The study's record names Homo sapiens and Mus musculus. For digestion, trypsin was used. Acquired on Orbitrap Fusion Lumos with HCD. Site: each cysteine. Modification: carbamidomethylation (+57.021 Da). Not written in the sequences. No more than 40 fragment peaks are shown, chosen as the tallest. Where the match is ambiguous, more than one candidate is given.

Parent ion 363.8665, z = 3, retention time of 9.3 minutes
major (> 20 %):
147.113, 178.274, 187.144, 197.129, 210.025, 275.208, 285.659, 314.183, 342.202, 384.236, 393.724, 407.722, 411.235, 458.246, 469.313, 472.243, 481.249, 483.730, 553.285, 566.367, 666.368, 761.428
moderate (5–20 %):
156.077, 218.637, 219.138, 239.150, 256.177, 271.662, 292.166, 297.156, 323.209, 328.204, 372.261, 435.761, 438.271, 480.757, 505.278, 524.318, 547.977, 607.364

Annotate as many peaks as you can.
m/z 147.11: y1
m/z 285.66: b4++
m/z 342.20: b5++
m/z 407.72: b6++
m/z 472.24: b7++
m/z 553.29: b4-NH3
m/z 666.37: b5-NH3

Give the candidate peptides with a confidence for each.
RRQELMEK (high, 98%)

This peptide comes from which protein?
A-kinase anchor protein 8 (AKAP8, O43823, Homo sapiens), residues 447 to 454.

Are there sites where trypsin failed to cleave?
The peptide has 2, after R1 and R2.